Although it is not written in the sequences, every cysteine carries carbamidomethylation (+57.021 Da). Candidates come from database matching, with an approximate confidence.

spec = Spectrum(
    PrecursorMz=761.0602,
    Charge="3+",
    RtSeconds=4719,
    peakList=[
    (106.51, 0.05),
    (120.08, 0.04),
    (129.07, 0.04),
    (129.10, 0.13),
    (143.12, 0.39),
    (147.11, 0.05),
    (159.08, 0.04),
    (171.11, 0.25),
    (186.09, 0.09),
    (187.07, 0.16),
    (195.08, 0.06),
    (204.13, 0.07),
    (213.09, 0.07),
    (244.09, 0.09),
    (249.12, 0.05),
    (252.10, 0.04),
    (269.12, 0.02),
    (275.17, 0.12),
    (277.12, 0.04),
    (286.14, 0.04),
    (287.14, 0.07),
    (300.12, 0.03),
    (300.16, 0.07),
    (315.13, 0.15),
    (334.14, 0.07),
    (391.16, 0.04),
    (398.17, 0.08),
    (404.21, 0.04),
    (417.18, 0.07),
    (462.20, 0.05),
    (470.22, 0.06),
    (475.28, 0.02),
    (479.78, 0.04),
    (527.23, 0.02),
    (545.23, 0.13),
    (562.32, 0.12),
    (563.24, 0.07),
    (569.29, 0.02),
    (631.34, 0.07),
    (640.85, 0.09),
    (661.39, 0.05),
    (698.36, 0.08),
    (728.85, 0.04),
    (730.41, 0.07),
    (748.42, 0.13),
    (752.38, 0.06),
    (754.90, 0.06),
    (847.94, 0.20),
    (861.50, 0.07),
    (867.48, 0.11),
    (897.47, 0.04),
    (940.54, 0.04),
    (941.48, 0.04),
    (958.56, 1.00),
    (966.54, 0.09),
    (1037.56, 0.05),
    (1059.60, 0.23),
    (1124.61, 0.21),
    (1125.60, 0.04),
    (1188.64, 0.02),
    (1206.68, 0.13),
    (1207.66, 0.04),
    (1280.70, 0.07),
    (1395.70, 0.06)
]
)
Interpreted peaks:
147.11: y(1) +K
204.13: y(2) +G
275.17: y(3) +A
404.21: y(4) +E
631.34: y(6) +NL
730.41: y(7) +V
966.54: y(9) +VH
1124.61: y(11) +SA
1280.70: y(13) +GV
640.85: y(13)(2+)
698.36: y(14)(2+) +D
754.90: y(15)(2+) +L
847.94: y(17)(2+) +GE
897.47: y(18)(2+) +V
171.11: b(2) +AV
300.16: b(3) +E
129.10: y(1)-18
470.22: b(5)-18
569.29: b(6)-18
143.12: a(2)
286.14: internal VGE
Hits:
1. AVETSVGELDGVSAVHVNLEAGK (almost certain)
Molecular formula: C97H161N27O36
Theoretical neutral mass: 2280.1598 Da
Error: -0.4 ppm
Share of listed intensity explained: 37%
Bonds covered: 15 of 22
Protein match: Copper chaperone CopZ (copZ, O32221)
Residues: 19-41
Observed mass: 2280.159 Da
Order not shown by the fragments: A1-V2, T4-S5, G7-E8, G11-V12, S13-A14, V15-H16, N18-L19
Probable co-eluting peptide: AGGEFTPLSVSGASLK, charge 2, m/z 760.90; its peaks: b(2) 129.07, b(3) 186.09, b(4) 315.13, b(5) 462.20, y(6) 562.32, b(6) 563.24, y(7) 661.39, y(8) 748.42, y(9) 861.50, y(10) 958.56, y(11) 1059.60, y(12) 1206.68

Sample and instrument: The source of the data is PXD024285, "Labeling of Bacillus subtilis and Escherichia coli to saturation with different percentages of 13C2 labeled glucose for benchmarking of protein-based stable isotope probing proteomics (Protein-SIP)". Species in the dataset: Escherichia coli and Bacillus subtilis subsp. subtilis 6051-HGW. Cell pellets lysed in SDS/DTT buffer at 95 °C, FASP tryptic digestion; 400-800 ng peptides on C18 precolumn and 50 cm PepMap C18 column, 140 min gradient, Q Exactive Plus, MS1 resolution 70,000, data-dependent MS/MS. Sample details: strain: ATCC 6051; material: cells; medium: Bacillus minimal medium with glucose; treatment: glucose-2-13C labeling; dose: 0% 13C2 glucose (natural abundance). Proteolysis was carried out with trypsin. Spectra were recorded on Q Exactive Plus using HCD fragmentation.